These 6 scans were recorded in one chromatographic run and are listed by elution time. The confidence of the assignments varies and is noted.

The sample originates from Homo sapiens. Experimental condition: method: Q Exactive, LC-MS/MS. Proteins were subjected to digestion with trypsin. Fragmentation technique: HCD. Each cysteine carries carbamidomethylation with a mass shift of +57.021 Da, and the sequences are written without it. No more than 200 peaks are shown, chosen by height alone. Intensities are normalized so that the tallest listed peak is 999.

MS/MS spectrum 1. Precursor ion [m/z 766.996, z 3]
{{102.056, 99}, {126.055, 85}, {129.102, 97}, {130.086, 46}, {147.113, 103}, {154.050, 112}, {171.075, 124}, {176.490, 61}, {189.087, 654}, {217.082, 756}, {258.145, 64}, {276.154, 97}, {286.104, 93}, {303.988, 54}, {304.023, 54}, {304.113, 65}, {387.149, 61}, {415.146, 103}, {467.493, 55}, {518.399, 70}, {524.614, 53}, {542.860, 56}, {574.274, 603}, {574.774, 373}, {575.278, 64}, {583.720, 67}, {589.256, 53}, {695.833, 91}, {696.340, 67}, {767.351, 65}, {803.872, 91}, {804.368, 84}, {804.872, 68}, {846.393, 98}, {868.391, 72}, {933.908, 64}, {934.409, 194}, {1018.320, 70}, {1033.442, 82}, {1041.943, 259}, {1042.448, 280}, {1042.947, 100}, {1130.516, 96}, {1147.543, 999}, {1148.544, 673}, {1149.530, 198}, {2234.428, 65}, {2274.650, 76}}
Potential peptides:
1. SESEMETDSGVPQNTGMKN(+0.98)EK (0.70)
2. SESEMETDSGVPQN(+0.98)TGMKNEK (0.15)
3. SESEMETDSGVPQ(+0.98)NTGMKNEK (0.05)
Localization is not certain.
Precursor neutral mass: 2297.966 Da
Peak identities, taking the likeliest candidate: 147.11 [y1 +K] | 276.15 [y2 +E] | 1147.54 [y10] | 574.27 [y10 2+] | 695.83 [y13 2+ +SGV] | 803.87 [y15 2+ +TD] | 868.39 [y16 2+ +E] | 933.91 [y17 2+ +M] | 1041.94 [y19 2+ +SE] | 217.08 [b2 +SE] | 304.11 [b3 +S] | 129.10 [y1-H2O] | 130.09 [y1-NH3] | 258.15 [y2-H2O] | 1130.52 [y10-NH3] | 286.10 [b3-H2O] | 415.15 [b4-H2O] | 189.09 [a2] | 102.06 [immonium E] | 574.77 [y10 2+ iso1] | 575.28 [y10 2+ iso2] | 696.34 [y13 2+ iso1] | 804.37 [y15 2+ iso1] | 804.87 [y15 2+ iso2] | 1042.45 [y19 2+ iso1] | 1042.95 [y19 2+ iso2] | 1148.54 [y10 iso1]

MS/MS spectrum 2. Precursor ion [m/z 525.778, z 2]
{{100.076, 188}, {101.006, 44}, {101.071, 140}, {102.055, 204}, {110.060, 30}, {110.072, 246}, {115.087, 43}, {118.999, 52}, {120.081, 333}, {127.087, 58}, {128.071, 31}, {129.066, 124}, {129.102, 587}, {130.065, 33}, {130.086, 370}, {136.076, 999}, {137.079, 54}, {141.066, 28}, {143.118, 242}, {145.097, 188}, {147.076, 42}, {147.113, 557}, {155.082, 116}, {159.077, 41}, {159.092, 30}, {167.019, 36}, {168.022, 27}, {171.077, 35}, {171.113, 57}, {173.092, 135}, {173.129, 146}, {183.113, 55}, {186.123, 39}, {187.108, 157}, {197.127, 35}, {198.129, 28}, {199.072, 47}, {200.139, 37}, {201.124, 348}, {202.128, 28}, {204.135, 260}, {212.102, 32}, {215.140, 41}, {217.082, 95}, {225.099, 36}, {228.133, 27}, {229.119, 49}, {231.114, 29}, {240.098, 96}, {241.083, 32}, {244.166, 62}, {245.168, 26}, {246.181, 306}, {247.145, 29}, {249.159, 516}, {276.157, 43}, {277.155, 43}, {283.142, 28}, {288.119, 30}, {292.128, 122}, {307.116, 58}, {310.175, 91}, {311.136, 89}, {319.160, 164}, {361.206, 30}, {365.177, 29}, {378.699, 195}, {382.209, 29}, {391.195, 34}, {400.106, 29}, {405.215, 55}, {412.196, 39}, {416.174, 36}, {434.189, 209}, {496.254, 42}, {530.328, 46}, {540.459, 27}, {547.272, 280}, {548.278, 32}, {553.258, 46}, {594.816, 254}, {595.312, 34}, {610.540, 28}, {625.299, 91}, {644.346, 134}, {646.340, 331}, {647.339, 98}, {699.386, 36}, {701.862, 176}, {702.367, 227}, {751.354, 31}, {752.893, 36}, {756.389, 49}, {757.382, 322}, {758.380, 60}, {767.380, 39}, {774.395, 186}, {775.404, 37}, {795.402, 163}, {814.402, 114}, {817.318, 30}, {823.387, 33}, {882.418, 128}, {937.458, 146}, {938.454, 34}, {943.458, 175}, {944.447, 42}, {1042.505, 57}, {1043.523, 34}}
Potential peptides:
1. LYQVLDDGK (0.99)
Share of listed intensity explained: 52% | Precursor neutral mass: 1049.541 Da | Residues the ladder does not order: none
Peak identities: 147.11 [y1 +K] | 204.14 [y2 +G] | 319.16 [y3 +D] | 434.19 [y4 +D] | 547.27 [y5 +L] | 646.34 [y6 +V] | 774.40 [y7 +Q] | 937.46 [y8 +Y] | 277.16 [b2 +LY] | 405.22 [b3 +Q] | 129.10 [y1-H2O] | 130.09 [y1-NH3] | 186.12 [y2-H2O] | 187.11 [y2-NH3] | 416.17 [y4-H2O] | 756.39 [y7-H2O] | 757.38 [y7-NH3] | 378.70 [y7-H2O 2+] | 249.16 [a2] | 200.14 [internal-QV-CO] | 201.12 [internal-LD-CO] | 228.13 [internal-QV] | 229.12 [internal-LD] | 292.13 [internal-YQ] | 391.20 [internal-YQV] | 101.07 [immonium Q] | 136.08 [immonium Y] | 137.08 [immonium Y iso1] | 202.13 [internal-LD-CO iso1] | 548.28 [y5 iso1] | 647.34 [y6 iso1] | 758.38 [y7-NH3 iso1] | 775.40 [y7 iso1] | 938.45 [y8 iso1]

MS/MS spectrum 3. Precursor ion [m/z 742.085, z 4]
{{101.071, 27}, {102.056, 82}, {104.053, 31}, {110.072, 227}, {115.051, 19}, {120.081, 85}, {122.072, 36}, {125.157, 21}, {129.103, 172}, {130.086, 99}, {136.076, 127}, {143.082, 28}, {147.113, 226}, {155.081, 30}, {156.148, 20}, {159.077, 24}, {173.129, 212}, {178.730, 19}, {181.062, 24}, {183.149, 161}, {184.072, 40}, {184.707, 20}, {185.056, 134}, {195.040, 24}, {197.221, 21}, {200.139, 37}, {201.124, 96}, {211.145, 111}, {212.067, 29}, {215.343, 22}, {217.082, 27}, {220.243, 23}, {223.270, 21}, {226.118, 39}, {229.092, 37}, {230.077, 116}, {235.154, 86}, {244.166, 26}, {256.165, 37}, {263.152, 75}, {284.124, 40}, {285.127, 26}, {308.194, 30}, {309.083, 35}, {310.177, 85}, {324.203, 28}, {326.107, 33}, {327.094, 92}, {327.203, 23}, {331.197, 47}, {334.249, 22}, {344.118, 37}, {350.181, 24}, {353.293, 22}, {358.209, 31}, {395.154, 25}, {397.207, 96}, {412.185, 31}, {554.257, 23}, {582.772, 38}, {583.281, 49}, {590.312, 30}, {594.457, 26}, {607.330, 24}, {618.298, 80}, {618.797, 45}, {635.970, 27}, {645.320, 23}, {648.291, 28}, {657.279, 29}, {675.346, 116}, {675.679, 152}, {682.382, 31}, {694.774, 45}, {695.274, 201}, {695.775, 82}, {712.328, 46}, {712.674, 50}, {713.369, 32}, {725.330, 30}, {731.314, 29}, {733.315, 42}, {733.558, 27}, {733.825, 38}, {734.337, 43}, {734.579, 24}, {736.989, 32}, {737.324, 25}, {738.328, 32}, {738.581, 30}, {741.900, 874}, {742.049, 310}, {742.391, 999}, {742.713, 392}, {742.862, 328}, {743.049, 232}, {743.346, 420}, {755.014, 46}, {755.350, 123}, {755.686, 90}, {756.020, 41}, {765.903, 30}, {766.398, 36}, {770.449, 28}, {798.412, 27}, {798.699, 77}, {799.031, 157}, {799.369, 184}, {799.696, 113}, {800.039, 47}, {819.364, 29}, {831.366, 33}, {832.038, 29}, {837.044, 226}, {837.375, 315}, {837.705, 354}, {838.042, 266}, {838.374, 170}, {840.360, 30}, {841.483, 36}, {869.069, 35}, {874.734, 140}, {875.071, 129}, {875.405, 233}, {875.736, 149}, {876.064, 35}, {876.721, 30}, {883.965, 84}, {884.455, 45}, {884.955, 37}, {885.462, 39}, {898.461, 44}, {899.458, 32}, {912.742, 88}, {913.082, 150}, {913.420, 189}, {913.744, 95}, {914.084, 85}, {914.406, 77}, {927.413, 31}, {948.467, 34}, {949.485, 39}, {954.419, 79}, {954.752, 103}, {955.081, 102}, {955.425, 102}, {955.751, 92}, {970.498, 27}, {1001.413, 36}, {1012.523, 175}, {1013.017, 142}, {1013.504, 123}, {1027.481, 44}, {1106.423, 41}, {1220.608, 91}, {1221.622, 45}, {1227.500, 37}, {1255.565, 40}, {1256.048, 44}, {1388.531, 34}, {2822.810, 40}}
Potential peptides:
1. NNN(+0.98)IDMEVERPSNSEAHETDTAISYK (0.60)
2. NN(+0.98)NIDMEVERPSNSEAHETDTAISYK (0.20)
3. N(+0.98)NNIDMEVERPSNSEAHETDTAISYK (0.20)
Localization is not certain.
Precursor neutral mass: 2964.311 Da
Peak identities, taking the likeliest candidate: 147.11 [y1 +K] | 310.18 [y2 +Y] | 397.21 [y3 +S] | 682.38 [y6 +TAI] | 898.46 [y8 +TD] | 1027.48 [y9 +E] | 582.77 [y10 2+ +H] | 618.30 [y11 2+ +A] | 875.41 [y16 2+] | 635.97 [y17 3+ +R] | 755.01 [y20 3+ +EVE] | 798.70 [y21 3+ +M] | 837.04 [y22 3+ +D] | 874.73 [y23 3+ +I] | 229.09 [b2 +NN] | 344.12 [b3 +N(+0.98)] | 657.28 [b11 2+] | 129.10 [y1-H2O] | 130.09 [y1-NH3] | 212.07 [b2-NH3] | 326.11 [b3-H2O] | 327.09 [b3-NH3] | 648.29 [b11-H2O 2+] | 102.06 [immonium E] | 104.05 [immonium M] | 110.07 [immonium H] | 136.08 [immonium Y] | 618.80 [y11 2+ iso1] | 755.35 [y20 3+ iso1] | 755.69 [y20 3+ iso2] | 756.02 [y20 3+ iso3] | 799.03 [y21 3+ iso1] | 799.37 [y21 3+ iso2] | 799.70 [y21 3+ iso3] | 837.38 [y22 3+ iso1] | 837.71 [y22 3+ iso2] | 838.04 [y22 3+ iso3] | 875.07 [y23 3+ iso1] | 899.46 [y8 iso1]

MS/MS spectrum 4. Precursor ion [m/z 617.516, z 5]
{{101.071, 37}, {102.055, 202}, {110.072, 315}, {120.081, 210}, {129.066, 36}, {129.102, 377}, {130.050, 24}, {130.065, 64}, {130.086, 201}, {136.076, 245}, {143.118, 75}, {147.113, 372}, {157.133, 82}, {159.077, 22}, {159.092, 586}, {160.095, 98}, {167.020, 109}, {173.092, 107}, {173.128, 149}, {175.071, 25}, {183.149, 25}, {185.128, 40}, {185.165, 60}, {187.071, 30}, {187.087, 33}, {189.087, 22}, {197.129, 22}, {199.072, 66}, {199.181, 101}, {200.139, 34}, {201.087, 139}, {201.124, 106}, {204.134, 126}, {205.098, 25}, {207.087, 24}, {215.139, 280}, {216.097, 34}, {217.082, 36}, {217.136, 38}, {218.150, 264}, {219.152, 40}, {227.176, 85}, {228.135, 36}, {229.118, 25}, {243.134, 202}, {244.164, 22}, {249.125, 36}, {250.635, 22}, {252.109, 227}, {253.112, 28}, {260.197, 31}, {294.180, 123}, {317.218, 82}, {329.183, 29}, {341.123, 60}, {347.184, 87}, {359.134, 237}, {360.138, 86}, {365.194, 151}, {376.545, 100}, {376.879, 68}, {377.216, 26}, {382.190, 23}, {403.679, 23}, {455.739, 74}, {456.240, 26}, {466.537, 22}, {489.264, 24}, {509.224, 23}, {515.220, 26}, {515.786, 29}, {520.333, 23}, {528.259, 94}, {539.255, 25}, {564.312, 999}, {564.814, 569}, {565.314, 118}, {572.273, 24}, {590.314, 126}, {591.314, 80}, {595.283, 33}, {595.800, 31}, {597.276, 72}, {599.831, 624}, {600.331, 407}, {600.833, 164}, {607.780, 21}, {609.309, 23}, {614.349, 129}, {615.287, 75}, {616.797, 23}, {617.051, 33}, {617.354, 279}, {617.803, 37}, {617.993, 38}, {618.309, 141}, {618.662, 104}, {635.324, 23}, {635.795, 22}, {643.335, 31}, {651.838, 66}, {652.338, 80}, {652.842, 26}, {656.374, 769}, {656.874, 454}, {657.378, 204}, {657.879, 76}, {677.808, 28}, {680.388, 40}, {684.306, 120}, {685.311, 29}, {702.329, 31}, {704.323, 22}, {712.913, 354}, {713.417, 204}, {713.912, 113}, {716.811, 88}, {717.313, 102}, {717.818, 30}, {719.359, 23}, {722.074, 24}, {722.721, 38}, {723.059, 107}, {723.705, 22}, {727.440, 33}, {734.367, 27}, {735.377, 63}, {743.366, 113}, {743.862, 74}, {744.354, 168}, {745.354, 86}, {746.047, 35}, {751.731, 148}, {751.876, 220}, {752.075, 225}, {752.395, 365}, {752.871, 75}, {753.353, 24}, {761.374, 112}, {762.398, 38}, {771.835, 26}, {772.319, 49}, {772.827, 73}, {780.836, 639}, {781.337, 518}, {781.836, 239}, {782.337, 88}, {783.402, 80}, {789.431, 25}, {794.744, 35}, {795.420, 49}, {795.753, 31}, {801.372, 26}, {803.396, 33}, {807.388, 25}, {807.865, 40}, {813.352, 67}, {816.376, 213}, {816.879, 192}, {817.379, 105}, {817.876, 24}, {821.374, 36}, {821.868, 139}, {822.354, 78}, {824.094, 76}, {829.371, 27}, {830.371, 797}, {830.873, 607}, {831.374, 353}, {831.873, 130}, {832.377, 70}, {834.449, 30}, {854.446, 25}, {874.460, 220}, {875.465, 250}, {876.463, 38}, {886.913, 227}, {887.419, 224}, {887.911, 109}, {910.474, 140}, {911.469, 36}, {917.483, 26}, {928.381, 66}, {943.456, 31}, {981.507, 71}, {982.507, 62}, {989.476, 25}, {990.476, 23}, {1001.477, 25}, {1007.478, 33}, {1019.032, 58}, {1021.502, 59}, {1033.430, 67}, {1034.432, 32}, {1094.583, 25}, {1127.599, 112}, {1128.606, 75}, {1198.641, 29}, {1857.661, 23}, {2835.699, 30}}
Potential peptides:
1. HNLYSSESEDRNAGVILAPLQRNTAEAK (0.98)
Share of listed intensity explained: 60% | Precursor neutral mass: 3082.544 Da | Residues the ladder does not order: H1-N2, E9-N12, A13-G14, R22-E26
Peak identities: 147.11 [y1 +K] | 218.15 [y2 +A] | 789.43 [y7] | 917.48 [y8 +Q] | 515.79 [y9 2+ +L] | 564.31 [y10 2+ +P] | 376.55 [y10 3+] | 1198.64 [y11 +A] | 599.83 [y11 2+] | 656.37 [y12 2+ +L] | 712.91 [y13 2+ +I] | 722.72 [y20 3+] | 751.73 [y21 3+ +S] | 794.74 [y22 3+ +E] | 252.11 [b2 +HN] | 365.19 [b3 +L] | 528.26 [b4 +Y] | 615.29 [b5 +S] | 702.33 [b6 +S] | 716.81 [b12 2+] | 780.84 [b14 2+ +AG] | 830.37 [b15 2+ +V] | 886.91 [b16 2+ +I] | 943.46 [b17 2+ +L] | 129.10 [y1-H2O] | 130.09 [y1-NH3] | 200.14 [y2-H2O] | 201.12 [y2-NH3] | 329.18 [y3-H2O] | 347.18 [b3-H2O] | 597.28 [b5-H2O] | 684.31 [b6-H2O] | 813.35 [b7-H2O] | 515.22 [b9-H2O 2+] | 771.84 [b14-H2O 2+] | 772.32 [b14-NH3 2+] | 821.37 [b15-H2O 2+] | 821.87 [b15-NH3 2+] | 129.07 [internal-AG] | 157.13 [internal-LA-CO] | 173.09 [internal-TA] | 175.07 [internal-SS] | 185.13 [internal-LA] | 189.09 [internal-SE-CO] | 199.07 [internal-SE-H2O] | 199.18 [internal-IL-CO] | 201.09 [internal-AE] | 216.10 [internal-NT] | 217.08 [internal-SE] | 227.18 [internal-IL] | 228.14 [internal-NL] | 101.07 [immonium Q] | 102.06 [immonium E] | 110.07 [immonium H] | 136.08 [immonium Y] | 219.15 [y2 iso1] | 253.11 [b2 iso1] | 376.88 [y10 3+ iso1] | 377.22 [y10 3+ iso2] | 564.81 [y10 2+ iso1] | 565.31 [y10 2+ iso2] | 600.33 [y11 2+ iso1] | 600.83 [y11 2+ iso2] | 656.87 [y12 2+ iso1] | 657.38 [y12 2+ iso2] | 657.88 [y12 2+ iso3] | 685.31 [b6-H2O iso1] | 713.42 [y13 2+ iso1] | 717.31 [b12 2+ iso1] | 717.82 [b12 2+ iso2] | 772.83 [b14-NH3 2+ iso1] | 781.34 [b14 2+ iso1] | 781.84 [b14 2+ iso2] | 782.34 [b14 2+ iso3] | 830.87 [b15 2+ iso1] | 831.37 [b15 2+ iso2] | 831.87 [b15 2+ iso3] | 887.42 [b16 2+ iso1]

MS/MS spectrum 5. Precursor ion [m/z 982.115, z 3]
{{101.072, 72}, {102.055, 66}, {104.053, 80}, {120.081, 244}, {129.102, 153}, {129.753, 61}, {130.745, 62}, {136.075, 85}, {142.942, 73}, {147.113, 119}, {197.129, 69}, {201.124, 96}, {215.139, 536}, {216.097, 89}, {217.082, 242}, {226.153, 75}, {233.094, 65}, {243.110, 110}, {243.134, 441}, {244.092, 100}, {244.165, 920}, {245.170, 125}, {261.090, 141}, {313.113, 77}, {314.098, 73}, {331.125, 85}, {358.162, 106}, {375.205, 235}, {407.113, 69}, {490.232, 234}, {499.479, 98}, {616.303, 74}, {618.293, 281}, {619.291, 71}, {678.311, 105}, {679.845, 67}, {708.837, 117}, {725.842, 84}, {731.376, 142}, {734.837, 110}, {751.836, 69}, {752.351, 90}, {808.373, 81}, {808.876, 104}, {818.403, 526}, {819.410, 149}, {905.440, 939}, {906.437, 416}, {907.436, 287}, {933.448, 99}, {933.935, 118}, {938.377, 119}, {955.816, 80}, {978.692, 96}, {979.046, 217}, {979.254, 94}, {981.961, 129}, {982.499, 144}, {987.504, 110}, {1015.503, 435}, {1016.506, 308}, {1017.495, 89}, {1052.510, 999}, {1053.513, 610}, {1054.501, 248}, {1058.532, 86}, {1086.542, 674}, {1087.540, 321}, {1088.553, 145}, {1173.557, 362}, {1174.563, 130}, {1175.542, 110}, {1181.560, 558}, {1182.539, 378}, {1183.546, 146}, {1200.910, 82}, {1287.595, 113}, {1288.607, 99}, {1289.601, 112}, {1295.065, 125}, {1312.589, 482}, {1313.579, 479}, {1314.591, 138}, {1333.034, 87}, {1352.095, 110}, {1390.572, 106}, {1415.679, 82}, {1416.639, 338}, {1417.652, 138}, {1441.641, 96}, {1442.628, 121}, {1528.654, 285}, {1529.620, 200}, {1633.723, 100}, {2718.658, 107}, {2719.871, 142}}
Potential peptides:
1. LEDSEVRSVASNQ(+0.98)SEMEFSSLQDMPK (0.50)
2. LEDSEVRSVASNQSEMEFSSLQDMPK selected as M+1 (0.30)
3. LEDSEVRSVASN(+0.98)QSEMEFSSLQDMPK (0.20)
Precursor neutral mass: 2943.323 Da
Peak identities, taking the likeliest candidate: 147.11 [y1 +K] | 244.17 [y2 +P] | 375.21 [y3 +M] | 490.23 [y4 +D] | 618.29 [y5 +Q] | 731.38 [y6 +L] | 818.40 [y7 +S] | 905.44 [y8 +S] | 1052.51 [y9 +F] | 1181.56 [y10 +E] | 1312.59 [y11 +M] | 1441.64 [y12 +E] | 1528.65 [y13 +S] | 243.13 [b2 +LE] | 358.16 [b3 +D] | 1015.50 [b9] | 1086.54 [b10 +A] | 1173.56 [b11 +S] | 1416.64 [b13 +NQ(+0.98)] | 708.84 [b13 2+] | 752.35 [b14 2+ +S] | 129.10 [y1-H2O] | 226.15 [y2-H2O] | 215.14 [a2] | 987.50 [a9] | 201.12 [internal-SL] | 216.10 [internal-NQ(+0.98)-CO] | 217.08 [internal-SE] | 233.09 [internal-EM-CO] | 244.09 [internal-NQ(+0.98)] | 261.09 [internal-EM] | 313.11 [internal-SNQ(+0.98)-H2O] | 331.13 [internal-SNQ(+0.98)] | 101.07 [immonium Q] | 102.06 [immonium E] | 104.05 [immonium M] | 120.08 [immonium F] | 245.17 [y2 iso1] | 619.29 [y5 iso1] | 819.41 [y7 iso1] | 906.44 [y8 iso1] | 907.44 [y8 iso2] | 1016.51 [b9 iso1] | 1053.51 [y9 iso1] | 1087.54 [b10 iso1] | 1174.56 [b11 iso1] | 1417.65 [b13 iso1]

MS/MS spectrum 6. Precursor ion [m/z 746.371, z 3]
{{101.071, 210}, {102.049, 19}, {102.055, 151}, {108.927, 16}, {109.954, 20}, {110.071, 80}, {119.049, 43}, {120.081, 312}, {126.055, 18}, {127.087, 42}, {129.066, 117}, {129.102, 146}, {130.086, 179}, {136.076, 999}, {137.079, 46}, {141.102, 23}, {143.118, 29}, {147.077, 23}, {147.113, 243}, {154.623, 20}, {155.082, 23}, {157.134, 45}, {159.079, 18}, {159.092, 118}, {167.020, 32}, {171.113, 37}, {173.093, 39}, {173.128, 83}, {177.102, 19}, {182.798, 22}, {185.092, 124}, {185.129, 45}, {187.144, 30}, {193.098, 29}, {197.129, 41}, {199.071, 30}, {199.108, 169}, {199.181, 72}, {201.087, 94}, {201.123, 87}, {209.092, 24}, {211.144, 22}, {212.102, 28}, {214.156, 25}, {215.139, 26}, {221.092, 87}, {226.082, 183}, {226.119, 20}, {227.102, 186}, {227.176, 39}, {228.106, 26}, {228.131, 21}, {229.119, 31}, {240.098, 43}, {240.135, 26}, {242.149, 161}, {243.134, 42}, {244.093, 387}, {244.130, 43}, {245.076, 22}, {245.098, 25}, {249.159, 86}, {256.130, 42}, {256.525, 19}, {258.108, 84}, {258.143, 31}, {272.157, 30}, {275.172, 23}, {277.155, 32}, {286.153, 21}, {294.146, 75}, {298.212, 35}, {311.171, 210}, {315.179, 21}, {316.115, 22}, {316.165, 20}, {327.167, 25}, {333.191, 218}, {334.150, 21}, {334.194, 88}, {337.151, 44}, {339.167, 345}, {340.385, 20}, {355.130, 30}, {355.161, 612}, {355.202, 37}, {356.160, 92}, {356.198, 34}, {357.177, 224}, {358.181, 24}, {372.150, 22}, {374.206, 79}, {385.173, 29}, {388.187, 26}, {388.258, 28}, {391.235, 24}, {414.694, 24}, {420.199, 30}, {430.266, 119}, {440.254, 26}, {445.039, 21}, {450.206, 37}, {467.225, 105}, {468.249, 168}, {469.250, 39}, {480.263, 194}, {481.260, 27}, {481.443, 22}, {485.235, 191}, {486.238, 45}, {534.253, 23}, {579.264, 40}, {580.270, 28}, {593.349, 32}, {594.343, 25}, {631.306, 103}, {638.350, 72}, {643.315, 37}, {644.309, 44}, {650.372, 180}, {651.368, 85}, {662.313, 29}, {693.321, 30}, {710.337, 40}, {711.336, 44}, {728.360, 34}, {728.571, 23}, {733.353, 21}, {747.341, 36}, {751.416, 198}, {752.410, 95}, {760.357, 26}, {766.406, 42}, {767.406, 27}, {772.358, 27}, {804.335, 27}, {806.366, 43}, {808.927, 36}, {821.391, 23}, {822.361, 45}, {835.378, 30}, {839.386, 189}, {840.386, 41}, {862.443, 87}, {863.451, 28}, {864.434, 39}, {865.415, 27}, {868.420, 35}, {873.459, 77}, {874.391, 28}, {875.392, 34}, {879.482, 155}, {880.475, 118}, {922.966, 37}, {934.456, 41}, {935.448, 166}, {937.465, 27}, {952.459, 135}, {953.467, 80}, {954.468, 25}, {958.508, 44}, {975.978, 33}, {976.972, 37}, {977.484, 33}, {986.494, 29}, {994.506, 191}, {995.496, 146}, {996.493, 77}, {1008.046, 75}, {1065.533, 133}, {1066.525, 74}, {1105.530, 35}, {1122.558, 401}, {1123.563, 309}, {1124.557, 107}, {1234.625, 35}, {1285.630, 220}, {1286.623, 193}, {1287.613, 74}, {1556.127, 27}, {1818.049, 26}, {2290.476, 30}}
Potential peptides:
1. ENLQPEQIYGADQTGLFWK (0.99)
Share of listed intensity explained: 67% | Precursor neutral mass: 2236.091 Da | Residues the ladder does not order: E1-N2, P5-E6
Peak identities: 147.11 [y1 +K] | 333.19 [y2 +W] | 480.26 [y3 +F] | 593.35 [y4 +L] | 650.37 [y5 +G] | 751.42 [y6 +T] | 879.48 [y7 +Q] | 994.51 [y8 +D] | 1065.53 [y9 +A] | 1122.56 [y10 +G] | 1285.63 [y11 +Y] | 643.32 [y11 2+] | 244.09 [b2 +EN] | 357.18 [b3 +L] | 485.24 [b4 +Q] | 711.34 [b6 +PE] | 839.39 [b7 +Q] | 952.46 [b8 +I] | 129.10 [y1-H2O] | 130.09 [y1-NH3] | 316.17 [y2-NH3] | 862.44 [y7-NH3] | 1105.53 [y10-NH3] | 868.42 [y15-NH3 2+] | 226.08 [b2-H2O] | 339.17 [b3-H2O] | 467.23 [b4-H2O] | 693.32 [b6-H2O] | 821.39 [b7-H2O] | 822.36 [b7-NH3] | 934.46 [b8-H2O] | 935.45 [b8-NH3] | 102.06 [a1] | 129.07 [internal-GA] | 143.12 [internal-GL-CO] | 171.11 [internal-GL] | 193.10 [internal-YG-CO] | 199.11 [internal-PE-CO] | 209.09 [internal-PE-H2O] | 214.16 [internal-LQ-CO] | 221.09 [internal-YG] | 226.12 [internal-QP] | 227.10 [internal-PE] | 240.10 [internal-EQ-H2O] | 242.15 [internal-LQ] | 249.16 [internal-IY-CO] | 258.11 [internal-EQ] | 277.16 [internal-IY] | 337.15 [internal-QPE-H2O] | 355.16 [internal-QPE] | 372.15 [internal-GADQ] | 468.25 [internal-LQPE] | 534.25 [internal-EQIY] | 631.31 [internal-PEQIY] | 101.07 [immonium Q] | 120.08 [immonium F] | 136.08 [immonium Y] | 159.09 [immonium W] | 137.08 [immonium Y iso1] | 228.11 [internal-PE iso1] | 245.10 [b2 iso1] | 334.19 [y2 iso1] | 358.18 [b3 iso1] | 469.25 [internal-LQPE iso1] | 486.24 [b4 iso1] | 840.39 [b7 iso1] | 863.45 [y7-NH3 iso1] | 953.47 [b8 iso1] | 954.47 [b8 iso2] | 1123.56 [y10 iso1] | 1286.62 [y11 iso1]